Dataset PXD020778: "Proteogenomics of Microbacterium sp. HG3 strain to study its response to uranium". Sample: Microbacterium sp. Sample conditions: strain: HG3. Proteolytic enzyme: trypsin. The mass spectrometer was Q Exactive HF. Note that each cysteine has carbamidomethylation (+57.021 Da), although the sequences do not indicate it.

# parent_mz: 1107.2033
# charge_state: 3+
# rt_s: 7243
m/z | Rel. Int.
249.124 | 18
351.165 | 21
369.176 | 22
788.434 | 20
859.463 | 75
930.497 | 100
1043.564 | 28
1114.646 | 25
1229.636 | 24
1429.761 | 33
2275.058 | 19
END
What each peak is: 788.434 (y8), 859.463 (y9 +A), 930.497 (y10 +A), 1043.564 (y11 +I), 1229.636 (y13 +DA), 1429.761 (y15 +SL), 369.176 (b4-H2O), 249.124 (int(TF))
Possible identities:
1. EGVTFADGSTFGSEDVKYSLDAIAAEATAAVAR	60%